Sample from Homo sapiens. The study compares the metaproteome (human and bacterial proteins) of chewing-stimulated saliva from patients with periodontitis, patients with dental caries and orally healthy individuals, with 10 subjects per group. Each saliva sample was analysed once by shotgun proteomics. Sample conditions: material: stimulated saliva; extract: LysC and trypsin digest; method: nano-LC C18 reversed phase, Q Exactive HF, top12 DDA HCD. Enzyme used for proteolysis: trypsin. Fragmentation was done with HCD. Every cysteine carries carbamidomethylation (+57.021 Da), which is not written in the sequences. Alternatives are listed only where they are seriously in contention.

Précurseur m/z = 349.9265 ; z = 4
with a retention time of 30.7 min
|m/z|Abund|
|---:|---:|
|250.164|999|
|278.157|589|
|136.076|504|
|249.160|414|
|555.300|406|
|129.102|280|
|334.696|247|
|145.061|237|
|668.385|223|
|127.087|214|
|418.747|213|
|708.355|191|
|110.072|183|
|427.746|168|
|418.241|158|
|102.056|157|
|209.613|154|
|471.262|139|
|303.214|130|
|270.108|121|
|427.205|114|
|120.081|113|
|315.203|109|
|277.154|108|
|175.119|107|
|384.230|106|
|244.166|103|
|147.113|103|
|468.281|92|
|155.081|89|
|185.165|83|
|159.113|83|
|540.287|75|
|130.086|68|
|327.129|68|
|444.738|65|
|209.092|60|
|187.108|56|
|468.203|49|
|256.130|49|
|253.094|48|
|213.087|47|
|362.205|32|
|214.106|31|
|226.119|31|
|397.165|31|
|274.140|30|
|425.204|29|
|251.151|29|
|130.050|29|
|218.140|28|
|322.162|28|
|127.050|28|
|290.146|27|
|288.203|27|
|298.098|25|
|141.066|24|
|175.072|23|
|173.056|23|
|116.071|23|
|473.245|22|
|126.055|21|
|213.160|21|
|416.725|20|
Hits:
  GPN(+0.98)GESSVIHDRK: confident, 99%
Calculated mass: 1395.6743 Da
Error: +1.9 ppm
Share of listed intensity explained: 44%
Backbone bonds with an ion: 11 of 12
Protein: Periplakin (PPL, O60437)
Position in protein: 1702-1714
Protein's organism: Homo sapiens
Explained peaks:
102.056 immonium E
110.072 immonium H
127.087 a2
129.102 y1-H2O
130.086 y1-NH3
147.113 y1
155.081 b2
256.130 int. SSV-H2O
270.108 b3
274.140 int. SSV
278.157 y4++
303.214 y2
327.129 b4
334.696 y5++
384.230 y6++
418.241 y3
427.746 y7++
471.262 y8++
555.300 y4
668.385 y5